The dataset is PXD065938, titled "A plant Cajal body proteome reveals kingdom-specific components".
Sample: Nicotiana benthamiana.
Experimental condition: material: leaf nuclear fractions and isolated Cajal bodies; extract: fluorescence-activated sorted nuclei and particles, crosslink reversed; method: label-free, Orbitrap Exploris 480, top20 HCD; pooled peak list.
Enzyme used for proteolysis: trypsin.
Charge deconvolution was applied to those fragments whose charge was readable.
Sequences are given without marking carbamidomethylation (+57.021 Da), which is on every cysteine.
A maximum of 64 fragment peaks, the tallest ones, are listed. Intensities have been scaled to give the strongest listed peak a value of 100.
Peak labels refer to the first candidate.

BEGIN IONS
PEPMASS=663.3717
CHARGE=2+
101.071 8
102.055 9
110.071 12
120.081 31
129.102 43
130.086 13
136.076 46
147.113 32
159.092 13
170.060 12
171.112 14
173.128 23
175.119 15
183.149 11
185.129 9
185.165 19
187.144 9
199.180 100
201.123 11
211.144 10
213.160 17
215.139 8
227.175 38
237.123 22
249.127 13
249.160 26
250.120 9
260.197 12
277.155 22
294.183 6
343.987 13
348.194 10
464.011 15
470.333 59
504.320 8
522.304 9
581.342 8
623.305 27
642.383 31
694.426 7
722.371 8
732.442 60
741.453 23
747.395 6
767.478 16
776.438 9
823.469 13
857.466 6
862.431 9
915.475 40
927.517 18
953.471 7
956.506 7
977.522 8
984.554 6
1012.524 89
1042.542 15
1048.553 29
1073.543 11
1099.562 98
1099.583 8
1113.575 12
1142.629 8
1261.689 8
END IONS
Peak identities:
- Imm-E, 102.055
- y1-H2O, 129.102
- y1-NH3, 130.086
- y1, 147.113
- a2, 199.180
- b2, 227.175
- y2, 260.197
- y4, 470.333
- y6, 642.383
- y7, 741.453
- y9, 927.517
- y10, 1042.542
- y11, 1099.562
Leading candidate: LLGN(deam)GEVGDPIIK
Match probability: 0.99
Formula: C59H100N14O20
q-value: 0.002
Observed mass: 1324.729 Da
Residues the ladder does not order: G5-E6, G8-D9, P10-I11